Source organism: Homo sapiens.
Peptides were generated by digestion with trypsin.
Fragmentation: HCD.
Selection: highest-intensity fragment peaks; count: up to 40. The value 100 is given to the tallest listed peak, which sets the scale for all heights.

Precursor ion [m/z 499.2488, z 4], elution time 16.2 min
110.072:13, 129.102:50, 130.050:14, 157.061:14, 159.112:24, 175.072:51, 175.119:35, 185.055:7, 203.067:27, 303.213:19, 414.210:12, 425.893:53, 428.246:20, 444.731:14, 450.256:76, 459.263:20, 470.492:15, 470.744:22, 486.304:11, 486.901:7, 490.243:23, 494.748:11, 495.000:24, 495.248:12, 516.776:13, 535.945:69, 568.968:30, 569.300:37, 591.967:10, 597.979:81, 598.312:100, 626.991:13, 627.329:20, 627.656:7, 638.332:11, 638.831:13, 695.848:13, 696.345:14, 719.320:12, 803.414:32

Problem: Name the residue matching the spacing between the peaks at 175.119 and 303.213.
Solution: Delta = 128.094; match: lysine (K) (residue mass 128.095).

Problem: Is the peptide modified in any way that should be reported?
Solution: No modification to report.

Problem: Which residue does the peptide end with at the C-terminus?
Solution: R = arginine.

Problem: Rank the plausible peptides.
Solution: DSSVSKDDKERESVEKR, 0.99

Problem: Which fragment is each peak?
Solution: 598.31 = y(15)+++ 13C, 597.98 = y(15)+++, 535.95 = y(13)+++, 425.89 = y(10)+++, 175.07 = a(2), 569.30 = y(14)+++ 13C, 175.12 = y(1), 803.41 = y(13)++, 568.97 = y(14)+++, 203.07 = b(2), 495.00 = precursor-NH3++++, 470.74 = y(16)++++ 13C, 627.33 = y(16)+++ 13C, 303.21 = y(2), 470.49 = y(16)++++, 696.35 = y(11)++ 13C, 626.99 = y(16)+++, 695.85 = y(11)++, 516.78 = y(8)++, 638.83 = y(10)++ 13C, 495.25 = precursor-NH3++++ 13C, 719.32 = b(7), 494.75 = precursor-H2O++++, 638.33 = y(10)++, 185.06 = b(2)-H2O